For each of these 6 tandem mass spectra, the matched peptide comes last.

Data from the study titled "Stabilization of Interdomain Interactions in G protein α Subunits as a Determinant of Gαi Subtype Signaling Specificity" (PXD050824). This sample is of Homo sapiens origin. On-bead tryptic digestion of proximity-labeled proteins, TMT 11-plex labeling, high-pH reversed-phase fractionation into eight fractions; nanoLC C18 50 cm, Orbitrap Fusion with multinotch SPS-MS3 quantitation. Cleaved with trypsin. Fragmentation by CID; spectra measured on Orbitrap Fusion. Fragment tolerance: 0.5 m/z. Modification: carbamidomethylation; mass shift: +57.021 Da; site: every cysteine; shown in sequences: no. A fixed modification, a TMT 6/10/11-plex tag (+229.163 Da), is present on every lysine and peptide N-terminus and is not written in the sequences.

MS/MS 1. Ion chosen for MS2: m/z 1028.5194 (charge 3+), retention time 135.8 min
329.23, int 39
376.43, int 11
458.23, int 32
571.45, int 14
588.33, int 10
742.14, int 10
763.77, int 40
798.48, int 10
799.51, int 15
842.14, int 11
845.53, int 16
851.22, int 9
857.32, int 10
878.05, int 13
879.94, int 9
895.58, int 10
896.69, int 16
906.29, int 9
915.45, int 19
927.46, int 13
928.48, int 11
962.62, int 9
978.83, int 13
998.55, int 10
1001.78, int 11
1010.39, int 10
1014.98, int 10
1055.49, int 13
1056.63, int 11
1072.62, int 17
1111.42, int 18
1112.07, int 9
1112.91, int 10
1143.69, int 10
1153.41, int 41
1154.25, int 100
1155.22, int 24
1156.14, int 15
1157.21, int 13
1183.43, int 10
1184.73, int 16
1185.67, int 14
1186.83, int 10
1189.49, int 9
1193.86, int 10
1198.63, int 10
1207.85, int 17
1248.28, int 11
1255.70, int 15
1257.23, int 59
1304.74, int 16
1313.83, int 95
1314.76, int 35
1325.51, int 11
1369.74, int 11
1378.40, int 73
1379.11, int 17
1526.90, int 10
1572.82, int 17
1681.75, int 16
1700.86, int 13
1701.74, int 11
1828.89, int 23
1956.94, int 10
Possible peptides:
* ESAASGLGGLLEEEGAGAGAAQEEVLEPGR (prob. 99%)
Modifications: only the fixed ones | Molecular formula: C126[13C]4H212N35[15N]O50 | Source protein: 182 kDa tankyrase-1-binding protein (TNKS1BP1, Q9C0C2)
Peak annotations: b26++ at 1313.83, b27++ at 1378.40, b25++ at 1257.23, y3 at 329.23, y4 at 458.23, b18 at 1828.89, b18++ at 915.45, b14 at 1572.82, b24++ at 1207.85, b10 at 1072.62, b26-H2O++ at 1304.74, b7 at 845.53, y7 at 799.51, y12 at 1255.70, y5 at 571.45, b16 at 1700.86, y8 at 928.48, b16 M+1 at 1701.74, b16-H2O++ at 842.14, b25-H2O++ at 1248.28, b20 at 1956.94, b4 at 588.33, b21++ at 1014.98, y11 at 1198.63, b17++ at 879.94, b16++ at 851.22

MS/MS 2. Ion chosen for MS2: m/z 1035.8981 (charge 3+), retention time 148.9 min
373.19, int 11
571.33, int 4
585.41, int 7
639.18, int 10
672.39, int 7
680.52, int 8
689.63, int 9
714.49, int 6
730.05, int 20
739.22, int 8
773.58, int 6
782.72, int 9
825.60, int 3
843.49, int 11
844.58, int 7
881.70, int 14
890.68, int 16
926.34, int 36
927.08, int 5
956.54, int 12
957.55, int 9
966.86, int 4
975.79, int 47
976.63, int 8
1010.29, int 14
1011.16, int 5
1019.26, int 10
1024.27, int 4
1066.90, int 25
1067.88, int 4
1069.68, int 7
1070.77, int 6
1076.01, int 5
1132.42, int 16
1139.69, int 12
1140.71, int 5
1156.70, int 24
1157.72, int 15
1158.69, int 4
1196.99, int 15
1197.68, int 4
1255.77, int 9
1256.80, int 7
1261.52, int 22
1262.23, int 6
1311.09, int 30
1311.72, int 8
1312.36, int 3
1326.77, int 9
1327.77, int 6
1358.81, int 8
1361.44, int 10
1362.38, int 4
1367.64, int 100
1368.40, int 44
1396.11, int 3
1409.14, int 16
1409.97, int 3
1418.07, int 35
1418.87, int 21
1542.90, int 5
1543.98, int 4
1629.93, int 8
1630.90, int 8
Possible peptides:
* VLETPQEIHTVSSEAVSLLEEVITPR (prob. 99%)
Modifications: only the fixed ones | Molecular formula: C134[13C]4H230N33[15N]O46 | Source protein: RNA cytidine acetyltransferase (NAT10, Q9H0A0)
Peak annotations: b23++ at 1367.64, b16++ at 975.79, b15++ at 926.34, b24++ at 1418.07, b22++ at 1311.09, y10 at 1156.70, b21++ at 1261.52, b11-H2O++ at 730.05, b19++ at 1132.42, b14++ at 890.68, y10 M+1 at 1157.72, b20++ at 1196.99, b17-H2O++ at 1010.29, b14-H2O++ at 881.70, b8 at 1139.69, y8 at 956.54, y7 at 843.49, y3 at 373.19, b17++ at 1019.26, b9++ at 639.18, y12 at 1326.77, b10++ at 689.63, y8 M+1 at 957.55, y11 at 1255.77, b12++ at 782.72, b11++ at 739.22, y15 at 1629.93, y15 M+1 at 1630.90, y11 M+1 at 1256.80, y7 M+1 at 844.58, y9 at 1069.68, y5 at 585.41, b4 at 672.39, y6 at 714.49, y12 M+1 at 1327.77, y14 at 1542.90, b8 M+1 at 1140.71, b3 at 571.33, y14 M+1 at 1543.98

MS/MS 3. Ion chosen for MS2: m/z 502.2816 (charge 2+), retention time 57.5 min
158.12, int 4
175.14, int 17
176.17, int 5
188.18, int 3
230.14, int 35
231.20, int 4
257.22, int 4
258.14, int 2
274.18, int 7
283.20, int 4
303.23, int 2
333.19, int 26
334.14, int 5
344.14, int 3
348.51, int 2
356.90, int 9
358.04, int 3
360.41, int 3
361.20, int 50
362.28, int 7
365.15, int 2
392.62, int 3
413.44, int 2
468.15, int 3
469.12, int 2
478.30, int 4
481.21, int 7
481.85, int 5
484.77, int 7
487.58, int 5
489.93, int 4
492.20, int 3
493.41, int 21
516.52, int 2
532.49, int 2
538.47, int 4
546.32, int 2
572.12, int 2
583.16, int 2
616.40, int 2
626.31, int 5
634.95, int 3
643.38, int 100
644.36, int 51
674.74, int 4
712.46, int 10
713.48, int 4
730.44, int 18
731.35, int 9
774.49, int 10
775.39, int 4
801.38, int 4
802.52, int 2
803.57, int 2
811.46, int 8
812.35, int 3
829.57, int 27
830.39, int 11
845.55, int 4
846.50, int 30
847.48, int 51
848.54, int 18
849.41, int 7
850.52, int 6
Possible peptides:
* MPGQSVR (prob. 95%)
Modifications: only the fixed ones | Molecular formula: C39[13C]4H75N12[15N]O12S | Source protein: Protein ELYS (AHCTF1, Q8WYP5)
Peak annotations: y6 at 643.38, y6 M+1 at 644.36, y3 or b1 at 361.20, b6 at 829.57, a1 at 333.19, prec-H2O++ at 493.41, b5 at 730.44, y1 at 175.14, b6 M+1 at 830.39, b5-H2O at 712.46, b5 M+1 at 731.35, b6-H2O at 811.46, y2 at 274.18, y1-NH3 at 158.12, y2-NH3 at 257.22, y5 at 546.32

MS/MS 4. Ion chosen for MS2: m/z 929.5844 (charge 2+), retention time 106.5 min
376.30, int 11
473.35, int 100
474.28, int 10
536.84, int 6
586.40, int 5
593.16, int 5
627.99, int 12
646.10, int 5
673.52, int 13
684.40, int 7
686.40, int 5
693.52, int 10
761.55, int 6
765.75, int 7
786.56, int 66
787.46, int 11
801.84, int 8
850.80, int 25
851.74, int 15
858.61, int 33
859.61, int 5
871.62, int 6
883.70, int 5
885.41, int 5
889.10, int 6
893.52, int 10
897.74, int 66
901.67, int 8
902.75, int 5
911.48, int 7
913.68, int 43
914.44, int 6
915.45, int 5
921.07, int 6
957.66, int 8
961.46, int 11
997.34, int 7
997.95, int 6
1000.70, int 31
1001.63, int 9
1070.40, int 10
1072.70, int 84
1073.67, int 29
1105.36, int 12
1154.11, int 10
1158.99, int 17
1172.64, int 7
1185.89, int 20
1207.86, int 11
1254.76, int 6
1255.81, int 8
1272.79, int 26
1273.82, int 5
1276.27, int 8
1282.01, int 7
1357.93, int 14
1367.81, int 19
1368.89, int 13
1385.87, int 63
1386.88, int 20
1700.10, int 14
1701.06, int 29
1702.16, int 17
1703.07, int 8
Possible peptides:
* VKGDVDISLPK (prob. 98%)
Modifications: only the fixed ones | Molecular formula: C76[13C]12H151N16[15N]3O23 | Source protein: Neuroblast differentiation-associated protein AHNAK (AHNAK, Q09666)
Peak annotations: y2 at 473.35, b6 at 1072.70, y5 at 786.56, b9 at 1385.87, b4 at 858.61, y7 at 1000.70, b6 M+1 at 1073.67, b8 at 1272.79, b7 at 1185.89, b9 M+1 at 1386.88, b9-H2O at 1367.81, a9 at 1357.93, y4 at 673.52, y1 at 376.30, y5 M+1 at 787.46, y2 M+1 at 474.28, b9++ at 693.52, y7 M+1 at 1001.63, b8-NH3 at 1255.81, b5 at 957.66, y6 at 901.67, y9 at 1172.64, y10++ at 765.75, b8-H2O at 1254.76, b6++ at 536.84, b4 M+1 at 859.61, y3 at 586.40, y6-H2O at 883.70, b2 at 686.40, b8 M+1 at 1273.82, y6 M+1 at 902.75

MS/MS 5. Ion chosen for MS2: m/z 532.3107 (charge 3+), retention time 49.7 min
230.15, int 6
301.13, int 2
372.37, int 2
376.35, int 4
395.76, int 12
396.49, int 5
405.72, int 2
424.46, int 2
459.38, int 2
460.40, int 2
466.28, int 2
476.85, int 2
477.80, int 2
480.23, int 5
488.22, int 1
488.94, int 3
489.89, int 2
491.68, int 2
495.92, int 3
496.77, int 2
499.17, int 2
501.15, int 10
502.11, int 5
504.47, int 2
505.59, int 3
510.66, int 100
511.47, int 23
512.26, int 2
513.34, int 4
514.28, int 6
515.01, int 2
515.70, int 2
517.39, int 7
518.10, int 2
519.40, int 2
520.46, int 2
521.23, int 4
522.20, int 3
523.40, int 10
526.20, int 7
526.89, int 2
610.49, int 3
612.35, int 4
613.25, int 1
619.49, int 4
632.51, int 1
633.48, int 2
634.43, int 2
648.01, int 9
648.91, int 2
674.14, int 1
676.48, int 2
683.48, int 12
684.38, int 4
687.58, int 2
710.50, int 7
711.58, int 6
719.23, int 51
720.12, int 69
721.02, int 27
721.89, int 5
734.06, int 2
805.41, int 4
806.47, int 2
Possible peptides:
* AASCGEGKK (prob. 90%)
Modifications: only the fixed ones | Molecular formula: C59[13C]12H122N15[15N]3O20S | Source protein: Anamorsin (CIAPIN1, Q6FI81)
Peak annotations: y3++ at 395.76, y8++ at 648.01, b6 at 805.41, y7++ at 612.35, y1 at 376.35, y5++ at 488.94, b8++ at 610.49, y4++ at 460.40, b6 M+1 at 806.47

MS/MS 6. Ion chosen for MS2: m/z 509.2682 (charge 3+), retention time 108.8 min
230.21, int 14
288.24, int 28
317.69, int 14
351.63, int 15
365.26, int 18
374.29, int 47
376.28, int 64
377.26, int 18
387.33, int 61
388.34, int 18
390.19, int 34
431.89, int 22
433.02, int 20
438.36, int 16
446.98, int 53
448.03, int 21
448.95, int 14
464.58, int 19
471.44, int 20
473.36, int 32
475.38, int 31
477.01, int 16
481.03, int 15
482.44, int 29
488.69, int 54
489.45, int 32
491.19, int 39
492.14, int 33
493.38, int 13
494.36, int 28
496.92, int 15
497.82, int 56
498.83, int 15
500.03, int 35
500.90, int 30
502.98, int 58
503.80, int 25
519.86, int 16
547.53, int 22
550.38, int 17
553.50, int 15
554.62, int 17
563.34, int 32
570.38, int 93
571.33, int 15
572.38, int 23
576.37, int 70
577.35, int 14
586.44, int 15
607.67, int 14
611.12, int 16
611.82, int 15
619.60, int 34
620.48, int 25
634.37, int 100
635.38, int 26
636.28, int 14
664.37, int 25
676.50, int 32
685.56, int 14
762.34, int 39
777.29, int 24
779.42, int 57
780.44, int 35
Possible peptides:
* M(ox)ADALDNYVIR (prob. 99%)
Modifications: oxidation on M1 | Molecular formula: C63[13C]4H109N16[15N]O21S | Source protein: Propionyl-CoA carboxylase alpha chain, mitochondrial (PCCA, P05165)
Peak annotations: b4 at 634.37, b8++ at 570.38, y3 at 387.33, y6 at 779.42, b7++ at 488.69, y7++ at 446.98, b5++ at 374.29, y6 M+1 at 780.44, y6++ at 390.19, b3 at 563.34, b10++ at 676.50, y8++ at 482.44, y2 at 288.24, b4 M+1 at 635.38, y5 at 664.37, b6++ at 431.89, y3 M+1 at 388.34, y4 at 550.38